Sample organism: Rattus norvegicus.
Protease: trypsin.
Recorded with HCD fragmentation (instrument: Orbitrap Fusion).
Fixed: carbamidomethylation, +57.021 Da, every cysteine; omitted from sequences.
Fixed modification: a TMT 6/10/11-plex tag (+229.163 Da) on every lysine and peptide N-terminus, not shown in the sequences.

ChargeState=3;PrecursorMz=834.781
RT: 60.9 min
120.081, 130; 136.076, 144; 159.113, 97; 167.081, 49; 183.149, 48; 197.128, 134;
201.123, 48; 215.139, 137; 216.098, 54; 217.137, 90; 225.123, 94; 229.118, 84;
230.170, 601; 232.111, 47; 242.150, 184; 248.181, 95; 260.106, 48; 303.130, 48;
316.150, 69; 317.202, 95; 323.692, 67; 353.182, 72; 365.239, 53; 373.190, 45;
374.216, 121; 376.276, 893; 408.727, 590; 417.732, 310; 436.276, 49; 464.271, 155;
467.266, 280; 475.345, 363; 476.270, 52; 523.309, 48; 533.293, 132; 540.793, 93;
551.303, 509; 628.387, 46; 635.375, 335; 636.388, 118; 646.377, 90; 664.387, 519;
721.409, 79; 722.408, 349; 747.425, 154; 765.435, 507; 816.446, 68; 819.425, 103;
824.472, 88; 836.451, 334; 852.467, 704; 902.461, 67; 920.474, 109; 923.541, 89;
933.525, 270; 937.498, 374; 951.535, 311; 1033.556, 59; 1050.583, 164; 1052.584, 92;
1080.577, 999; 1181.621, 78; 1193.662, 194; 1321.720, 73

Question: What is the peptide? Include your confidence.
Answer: SFSLTSVELQMLTNSCVK
Estimated probability: 99%
Alternatives: nothing close

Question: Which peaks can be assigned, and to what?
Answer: y_1 376.276 | y_2 475.345 | y_3 635.375 | y_4 722.408 | y_5 836.451 | y_6 937.498 | y_7 1050.583 | y_8 1181.621 | b_1 317.202 | b_2 464.271 | b_3 551.303 | b_4 664.387 | b_5 765.435 | b_6 852.467 | b_7 951.535 | b_8 1080.577 | b_9 1193.662 | b_10 1321.720 | y_5-NH3 819.425 | y_6-NH3 920.474 | y_7-NH3 1033.556 | b_3-H2O 533.293 | b_4-H2O 646.377 | b_5-H2O 747.425 | b_7-H2O 933.525 | a_2 436.276 | a_3 523.309 | a_4 636.388 | a_6 824.472 | a_7 923.541 | a_8 1052.584 | LT-H2O internal 197.128 | SL internal 201.123 | LT internal 215.139 | TN internal 216.098 | VE internal 229.118 | QM-CO internal 232.111 | LQ internal 242.150 | QM internal 260.106 | TNS internal 303.130 | SVE internal 316.150 | LQM internal 373.190 | immonium F 120.081 | intact tag 230.170